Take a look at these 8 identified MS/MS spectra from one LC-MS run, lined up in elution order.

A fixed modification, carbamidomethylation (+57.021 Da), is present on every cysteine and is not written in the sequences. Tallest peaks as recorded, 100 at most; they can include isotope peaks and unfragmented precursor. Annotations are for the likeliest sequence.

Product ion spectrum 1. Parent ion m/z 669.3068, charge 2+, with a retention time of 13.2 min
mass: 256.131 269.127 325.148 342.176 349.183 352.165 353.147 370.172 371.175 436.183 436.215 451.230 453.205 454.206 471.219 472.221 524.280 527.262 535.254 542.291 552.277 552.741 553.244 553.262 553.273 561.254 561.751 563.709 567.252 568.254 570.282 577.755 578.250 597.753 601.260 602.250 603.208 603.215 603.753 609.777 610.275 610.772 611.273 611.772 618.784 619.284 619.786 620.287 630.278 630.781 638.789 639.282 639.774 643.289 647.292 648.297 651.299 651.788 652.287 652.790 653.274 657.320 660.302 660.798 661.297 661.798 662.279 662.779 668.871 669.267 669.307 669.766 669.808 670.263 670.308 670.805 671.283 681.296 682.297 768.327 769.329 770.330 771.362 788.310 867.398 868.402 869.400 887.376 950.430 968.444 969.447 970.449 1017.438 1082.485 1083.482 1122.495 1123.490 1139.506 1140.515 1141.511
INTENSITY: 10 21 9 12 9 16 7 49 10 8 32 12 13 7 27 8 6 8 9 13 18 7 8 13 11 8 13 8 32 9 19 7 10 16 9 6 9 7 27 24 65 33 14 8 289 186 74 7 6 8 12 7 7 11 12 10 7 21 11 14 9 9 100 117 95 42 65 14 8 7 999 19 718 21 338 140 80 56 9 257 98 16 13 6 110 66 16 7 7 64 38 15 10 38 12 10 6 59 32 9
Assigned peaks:
y3	349.183
y4	436.215
y5	567.252
y6	681.296
y7	768.327
y8	867.398
y9	968.444
y10	1082.485
y11	1139.506
y12^2+	618.784
b3	256.131
b4	370.172
b5	471.219
b6	570.282
b7	657.320
b8	771.362
y9-H2O	950.430
y11-H2O^2+	561.254
y11-NH3^2+	561.751
y12-H2O^2+	609.777
y12-NH3^2+	610.275
b4-H2O	352.165
b4-NH3	353.147
b5-H2O	453.205
b6-H2O	552.277
b6-NH3	553.262
a4	342.176
a6	542.291
precursor-H2O^2+	660.302
precursor-NH3^2+	660.798
precursor^2+	669.307
b4 isotope	371.175
b5-H2O isotope	454.206
b5 isotope	472.221
y5 isotope	568.254
y12-NH3^2+ isotope	610.772
y12-NH3^2+ 2nd isotope	611.273
y12-NH3^2+ 3rd isotope	611.772
y12^2+ isotope	619.284
y12^2+ 2nd isotope	619.786
y12^2+ 3rd isotope	620.287
precursor-NH3^2+ isotope	661.297
precursor-NH3^2+ 2nd isotope	661.798
precursor^2+ isotope	669.808
precursor^2+ 2nd isotope	670.308
precursor^2+ 3rd isotope	670.805
y6 isotope	682.297
y7 isotope	769.329
y7 2nd isotope	770.330
y8 isotope	868.402
y8 2nd isotope	869.400
y9 isotope	969.447
y9 2nd isotope	970.449
y10 isotope	1083.482
y11 isotope	1140.515
y11 2nd isotope	1141.511
Peptide: TPGNTVSNMSSSR (very strong, 99%)
Precursor mass error: -3.8 ppm
Share of listed intensity explained: 88%
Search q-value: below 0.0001

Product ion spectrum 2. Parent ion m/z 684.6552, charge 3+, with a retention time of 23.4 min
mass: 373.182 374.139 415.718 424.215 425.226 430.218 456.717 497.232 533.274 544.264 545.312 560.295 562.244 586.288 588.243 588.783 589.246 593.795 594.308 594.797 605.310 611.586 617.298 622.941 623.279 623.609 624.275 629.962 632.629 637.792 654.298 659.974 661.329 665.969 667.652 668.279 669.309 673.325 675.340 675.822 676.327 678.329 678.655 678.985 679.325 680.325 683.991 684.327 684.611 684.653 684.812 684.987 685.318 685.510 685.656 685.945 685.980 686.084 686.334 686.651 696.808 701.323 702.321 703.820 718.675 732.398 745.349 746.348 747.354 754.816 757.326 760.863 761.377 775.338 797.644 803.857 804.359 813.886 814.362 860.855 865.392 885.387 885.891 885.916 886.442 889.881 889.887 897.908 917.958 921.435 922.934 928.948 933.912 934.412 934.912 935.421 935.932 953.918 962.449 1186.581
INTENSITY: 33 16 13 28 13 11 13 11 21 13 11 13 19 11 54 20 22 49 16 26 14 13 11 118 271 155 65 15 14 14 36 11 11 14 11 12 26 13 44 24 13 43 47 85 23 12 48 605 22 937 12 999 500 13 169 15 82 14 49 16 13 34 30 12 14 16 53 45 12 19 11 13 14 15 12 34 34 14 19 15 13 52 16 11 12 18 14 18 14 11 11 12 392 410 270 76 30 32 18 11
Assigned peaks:
y4	533.274
y6	745.349
y6^2+	373.182
y12^2+	696.808
y14^2+	803.857
y15^2+	885.387
y16^2+	933.912
y16^3+	622.941
b5	545.312
b7	761.377
b11^2+	588.783
b12^2+	654.298
precursor-H2O^3+	678.655
precursor-NH3^3+	678.985
precursor^3+	684.653
precursor-NH3^3+ isotope	679.325
precursor^3+ isotope	684.987
precursor^3+ 2nd isotope	685.318
precursor^3+ 3rd isotope	685.656
y6 isotope	746.348
y6 2nd isotope	747.354
y14^2+ isotope	804.359
y15^2+ isotope	885.891
y16^2+ isotope	934.412
y16^2+ 2nd isotope	934.912
y16^2+ 3rd isotope	935.421
Peptide: GKPYVDTDKDGMPDAWEK (strong, 90%)
Precursor mass error: +6.4 ppm
Share of listed intensity explained: 64%
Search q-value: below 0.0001

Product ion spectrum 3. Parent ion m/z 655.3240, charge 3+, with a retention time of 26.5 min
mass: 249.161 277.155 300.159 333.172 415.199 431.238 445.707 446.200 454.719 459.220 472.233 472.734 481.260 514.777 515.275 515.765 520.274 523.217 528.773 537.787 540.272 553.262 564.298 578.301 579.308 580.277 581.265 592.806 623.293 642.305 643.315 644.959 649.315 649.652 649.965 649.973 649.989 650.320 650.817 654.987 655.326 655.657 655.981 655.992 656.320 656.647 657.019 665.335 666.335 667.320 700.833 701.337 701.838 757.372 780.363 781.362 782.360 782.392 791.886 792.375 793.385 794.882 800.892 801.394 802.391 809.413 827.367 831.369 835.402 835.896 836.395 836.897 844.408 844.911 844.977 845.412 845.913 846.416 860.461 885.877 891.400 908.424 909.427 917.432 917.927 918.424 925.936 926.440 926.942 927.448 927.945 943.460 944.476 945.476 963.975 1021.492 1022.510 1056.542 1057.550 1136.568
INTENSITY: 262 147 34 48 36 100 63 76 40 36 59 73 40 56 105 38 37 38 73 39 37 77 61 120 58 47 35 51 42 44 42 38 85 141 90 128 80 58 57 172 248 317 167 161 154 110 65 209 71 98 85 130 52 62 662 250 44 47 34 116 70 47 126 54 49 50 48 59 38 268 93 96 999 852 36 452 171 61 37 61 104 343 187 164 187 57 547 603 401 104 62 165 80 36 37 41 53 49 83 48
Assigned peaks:
y4	431.238
y5	578.301
y6	665.335
y6^2+	333.172
y7	780.363
y8	908.424
y8^2+	454.719
y9	1021.492
y12^2+	700.833
y13^2+	757.372
y14^2+	800.892
y15^2+	844.408
y16^2+	925.936
b2	277.155
b5	564.298
b8	943.460
b8^2+	472.233
b9	1056.542
b9^2+	528.773
b10^2+	592.806
y8-NH3	891.400
y8-H2O^2+	445.707
y8-NH3^2+	446.200
y11-H2O^2+	623.293
y14-H2O^2+	791.886
y14-NH3^2+	792.375
y15-H2O^2+	835.402
y15-NH3^2+	835.896
y16-NH3^2+	917.432
a2	249.161
precursor-H2O^3+	649.315
precursor-NH3^3+	649.652
precursor^3+	655.326
y5 isotope	579.308
precursor-NH3^3+ isotope	649.989
precursor-NH3^3+ 2nd isotope	650.320
precursor^3+ isotope	655.657
precursor^3+ 2nd isotope	655.992
precursor^3+ 3rd isotope	656.320
y6 isotope	666.335
y12^2+ isotope	701.337
y12^2+ 2nd isotope	701.838
y7 isotope	781.362
y7 2nd isotope	782.360
y14^2+ isotope	801.394
y15-NH3^2+ isotope	836.395
y15-NH3^2+ 2nd isotope	836.897
y15^2+ isotope	844.911
y15^2+ 2nd isotope	845.412
y15^2+ 3rd isotope	845.913
y8 isotope	909.427
y16-NH3^2+ isotope	917.927
y16-NH3^2+ 2nd isotope	918.424
y16^2+ isotope	926.440
y16^2+ 2nd isotope	926.942
y16^2+ 3rd isotope	927.448
Peptide: IYSSLHQNIQDSFNAAR (very strong, 99%)
Precursor mass error: -2.3 ppm
Share of listed intensity explained: 79%
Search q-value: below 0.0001

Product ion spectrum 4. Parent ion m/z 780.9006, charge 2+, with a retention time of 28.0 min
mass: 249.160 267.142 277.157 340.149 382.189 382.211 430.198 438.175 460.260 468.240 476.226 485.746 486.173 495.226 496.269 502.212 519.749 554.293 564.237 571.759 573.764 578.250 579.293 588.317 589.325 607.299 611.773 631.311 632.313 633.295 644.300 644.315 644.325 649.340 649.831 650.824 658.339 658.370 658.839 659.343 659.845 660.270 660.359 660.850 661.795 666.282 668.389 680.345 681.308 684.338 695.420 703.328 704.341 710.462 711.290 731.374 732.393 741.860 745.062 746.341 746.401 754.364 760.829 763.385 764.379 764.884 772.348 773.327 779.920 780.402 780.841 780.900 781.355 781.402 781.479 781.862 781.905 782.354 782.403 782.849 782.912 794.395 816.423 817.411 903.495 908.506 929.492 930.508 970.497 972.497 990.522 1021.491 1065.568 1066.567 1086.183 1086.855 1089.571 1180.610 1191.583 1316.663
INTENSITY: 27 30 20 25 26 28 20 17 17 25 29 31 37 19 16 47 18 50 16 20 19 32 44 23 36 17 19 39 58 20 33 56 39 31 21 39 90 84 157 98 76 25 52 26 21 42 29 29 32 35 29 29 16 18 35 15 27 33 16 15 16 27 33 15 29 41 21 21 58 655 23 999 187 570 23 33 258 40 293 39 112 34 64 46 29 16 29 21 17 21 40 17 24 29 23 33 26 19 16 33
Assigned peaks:
y9	1065.568
y11	1316.663
y11^2+	658.839
b3	382.189
y11-H2O^2+	649.831
b10-H2O^2+	578.250
precursor^2+	780.900
y11^2+ isotope	659.343
y11^2+ 2nd isotope	659.845
precursor^2+ isotope	781.402
precursor^2+ 2nd isotope	781.905
precursor^2+ 3rd isotope	782.403
y9 isotope	1066.567
Peptide: MLHNASDWFAIKK (strong, 90%)
Precursor mass error: -3.3 ppm
Share of listed intensity explained: 43%
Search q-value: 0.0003

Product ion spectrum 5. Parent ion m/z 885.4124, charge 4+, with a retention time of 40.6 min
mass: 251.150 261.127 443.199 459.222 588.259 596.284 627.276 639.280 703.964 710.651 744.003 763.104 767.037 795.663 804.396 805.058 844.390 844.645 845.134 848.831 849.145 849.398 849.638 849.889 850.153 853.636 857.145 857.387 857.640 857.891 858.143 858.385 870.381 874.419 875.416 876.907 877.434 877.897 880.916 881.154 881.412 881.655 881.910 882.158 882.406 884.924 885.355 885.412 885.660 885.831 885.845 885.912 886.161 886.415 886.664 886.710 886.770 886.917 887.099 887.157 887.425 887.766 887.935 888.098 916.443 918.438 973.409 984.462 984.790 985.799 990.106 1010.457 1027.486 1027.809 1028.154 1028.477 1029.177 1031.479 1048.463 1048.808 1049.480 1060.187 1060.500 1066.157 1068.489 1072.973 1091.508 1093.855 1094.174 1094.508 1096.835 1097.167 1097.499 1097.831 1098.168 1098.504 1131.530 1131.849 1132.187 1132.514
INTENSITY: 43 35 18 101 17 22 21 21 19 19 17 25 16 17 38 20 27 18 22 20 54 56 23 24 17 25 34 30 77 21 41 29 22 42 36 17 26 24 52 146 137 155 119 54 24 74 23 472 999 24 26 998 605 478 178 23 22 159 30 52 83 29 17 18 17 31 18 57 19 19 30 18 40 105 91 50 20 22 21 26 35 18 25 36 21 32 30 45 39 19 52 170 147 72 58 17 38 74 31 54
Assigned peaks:
y4	459.222
y5	588.259
y8	916.443
y18^2+	1027.486
y26^3+	1010.457
y29^3+	1096.835
y30^4+	857.145
b2	251.150
b6	639.280
b19^2+	1072.973
b26^3+	984.462
b30^3+	1131.530
precursor-H2O^4+	880.916
precursor-NH3^4+	881.154
precursor^4+	885.412
precursor-NH3^4+ isotope	881.412
precursor-NH3^4+ 2nd isotope	881.655
precursor-NH3^4+ 3rd isotope	881.910
precursor^4+ isotope	885.660
precursor^4+ 2nd isotope	885.912
precursor^4+ 3rd isotope	886.161
b26^3+ isotope	984.790
y29^3+ isotope	1097.167
y29^3+ 2nd isotope	1097.499
y29^3+ 3rd isotope	1097.831
Peptide: IHSGDEIMMDLKDDSQELSVEIHKAEEPTNQ (strong, 90%)
Precursor mass error: -1.0 ppm
Share of listed intensity explained: 59%
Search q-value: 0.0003

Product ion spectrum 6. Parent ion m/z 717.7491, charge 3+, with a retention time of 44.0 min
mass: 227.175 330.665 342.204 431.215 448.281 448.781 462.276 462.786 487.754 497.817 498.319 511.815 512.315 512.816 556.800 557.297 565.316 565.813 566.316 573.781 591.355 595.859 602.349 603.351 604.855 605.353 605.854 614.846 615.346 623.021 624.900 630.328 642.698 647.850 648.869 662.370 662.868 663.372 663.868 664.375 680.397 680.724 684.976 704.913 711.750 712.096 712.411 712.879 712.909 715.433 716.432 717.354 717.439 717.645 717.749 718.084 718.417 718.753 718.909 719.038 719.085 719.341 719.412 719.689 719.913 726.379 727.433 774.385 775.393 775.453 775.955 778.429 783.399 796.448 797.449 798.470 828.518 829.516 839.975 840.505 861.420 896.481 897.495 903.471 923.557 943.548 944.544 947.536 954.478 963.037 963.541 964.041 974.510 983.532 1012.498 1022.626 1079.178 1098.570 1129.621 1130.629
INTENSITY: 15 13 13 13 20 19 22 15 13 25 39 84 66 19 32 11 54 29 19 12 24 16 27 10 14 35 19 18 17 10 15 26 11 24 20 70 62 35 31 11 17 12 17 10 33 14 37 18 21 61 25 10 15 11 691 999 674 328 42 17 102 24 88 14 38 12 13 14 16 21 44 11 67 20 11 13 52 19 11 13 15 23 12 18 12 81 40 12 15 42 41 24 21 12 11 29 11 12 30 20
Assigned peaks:
y5	602.349
y6	715.433
y7	828.518
y8	943.548
y9	1129.621
y9^2+	565.316
y10^2+	614.846
y16^2+	963.037
b2	227.175
b3	342.204
b6	727.433
b8	923.557
b8^2+	462.276
b9	1022.626
b9^2+	511.815
b10^2+	604.855
b11^2+	662.370
b13^2+	775.453
b14^2+	839.975
y9-NH3^2+	556.800
precursor-H2O^3+	711.750
precursor^3+	717.749
b9^2+ isotope	512.315
b9^2+ 2nd isotope	512.816
y9-NH3^2+ isotope	557.297
y9^2+ isotope	565.813
y9^2+ 2nd isotope	566.316
y5 isotope	603.351
y10^2+ isotope	615.346
b11^2+ isotope	662.868
b11^2+ 2nd isotope	663.372
b11^2+ 3rd isotope	663.868
y6 isotope	716.432
y6 2nd isotope	717.439
precursor^3+ isotope	718.084
precursor^3+ 2nd isotope	718.417
precursor^3+ 3rd isotope	718.753
y7 isotope	829.516
y8 isotope	944.544
y16^2+ isotope	963.541
y16^2+ 2nd isotope	964.041
y9 isotope	1130.629
Peptide: IIDKKEPVVWDILENVIK (very strong, 99%)
Precursor mass error: -4.5 ppm
Share of listed intensity explained: 76%
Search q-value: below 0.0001

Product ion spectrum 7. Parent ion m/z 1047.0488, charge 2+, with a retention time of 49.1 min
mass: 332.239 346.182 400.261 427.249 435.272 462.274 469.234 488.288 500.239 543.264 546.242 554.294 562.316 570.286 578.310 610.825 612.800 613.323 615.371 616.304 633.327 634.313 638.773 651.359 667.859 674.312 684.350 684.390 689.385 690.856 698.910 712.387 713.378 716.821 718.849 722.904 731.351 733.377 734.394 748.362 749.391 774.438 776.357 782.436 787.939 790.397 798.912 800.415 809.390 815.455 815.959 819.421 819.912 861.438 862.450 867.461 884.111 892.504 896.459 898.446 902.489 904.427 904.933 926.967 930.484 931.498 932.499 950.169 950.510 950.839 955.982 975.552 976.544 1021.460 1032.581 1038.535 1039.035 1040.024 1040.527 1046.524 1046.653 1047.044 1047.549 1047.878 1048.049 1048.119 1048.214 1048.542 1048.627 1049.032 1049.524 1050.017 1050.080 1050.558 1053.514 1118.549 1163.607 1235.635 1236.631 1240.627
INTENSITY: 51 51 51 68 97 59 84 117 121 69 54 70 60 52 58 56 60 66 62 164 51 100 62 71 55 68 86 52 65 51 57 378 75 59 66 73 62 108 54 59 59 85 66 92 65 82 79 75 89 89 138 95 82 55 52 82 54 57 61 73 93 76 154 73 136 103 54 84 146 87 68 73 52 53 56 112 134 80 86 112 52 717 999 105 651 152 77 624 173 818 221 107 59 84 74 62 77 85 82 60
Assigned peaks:
y11	975.552
y13	1163.607
y19^2+	898.446
b4	427.249
b6	613.323
b7	712.387
b9	930.484
b11	1118.549
a7	684.390
precursor-NH3^2+	1038.535
precursor^2+	1047.044
precursor-NH3^2+ isotope	1039.035
precursor^2+ isotope	1047.549
precursor^2+ 2nd isotope	1048.049
precursor^2+ 3rd isotope	1048.542
Peptide: LALEEGVFAGMSSGGSVAVALK (strong, 90%)
Precursor mass error: -2.1 ppm
Share of listed intensity explained: 36%
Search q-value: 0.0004

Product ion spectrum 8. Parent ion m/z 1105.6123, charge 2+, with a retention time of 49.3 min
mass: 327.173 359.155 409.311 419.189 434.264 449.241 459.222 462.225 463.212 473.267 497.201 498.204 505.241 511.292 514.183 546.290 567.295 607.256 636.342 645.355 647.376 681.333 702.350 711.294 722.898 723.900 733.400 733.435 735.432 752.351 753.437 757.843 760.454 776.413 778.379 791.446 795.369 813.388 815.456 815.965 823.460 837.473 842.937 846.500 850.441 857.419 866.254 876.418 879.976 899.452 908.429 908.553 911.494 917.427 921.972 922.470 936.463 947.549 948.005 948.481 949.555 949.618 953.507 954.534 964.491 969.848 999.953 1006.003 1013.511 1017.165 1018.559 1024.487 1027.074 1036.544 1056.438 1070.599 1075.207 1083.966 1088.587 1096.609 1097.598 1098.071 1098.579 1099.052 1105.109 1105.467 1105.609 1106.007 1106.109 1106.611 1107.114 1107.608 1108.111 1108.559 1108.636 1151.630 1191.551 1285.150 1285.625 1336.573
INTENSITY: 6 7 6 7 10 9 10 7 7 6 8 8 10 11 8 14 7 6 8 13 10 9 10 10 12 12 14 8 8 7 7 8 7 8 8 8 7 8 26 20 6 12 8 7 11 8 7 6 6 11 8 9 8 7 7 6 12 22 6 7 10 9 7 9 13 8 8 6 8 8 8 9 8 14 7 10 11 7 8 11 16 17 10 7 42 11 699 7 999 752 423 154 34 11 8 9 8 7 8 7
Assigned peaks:
y7	733.435
y8	846.500
y9	947.549
b7	795.369
b9	1036.544
b19^2+	1018.559
b10-NH3^2+	567.295
b18-NH3^2+	953.507
precursor-H2O^2+	1096.609
precursor^2+	1105.609
precursor^2+ isotope	1106.109
precursor^2+ 2nd isotope	1106.611
precursor^2+ 3rd isotope	1107.114
Peptide: GTFFINDKLNITLSTLGSIR (strong, 90%)
Precursor mass error: -0.3 ppm
Share of listed intensity explained: 75%
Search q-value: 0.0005

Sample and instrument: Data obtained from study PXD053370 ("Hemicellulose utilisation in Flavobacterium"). The specimen is from Flavobacterium sp. F52. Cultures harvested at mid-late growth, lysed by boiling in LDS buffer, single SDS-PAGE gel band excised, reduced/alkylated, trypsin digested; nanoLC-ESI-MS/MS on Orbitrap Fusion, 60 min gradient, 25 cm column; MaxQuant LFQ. Cleaved with trypsin. Acquisition was done on Orbitrap Fusion.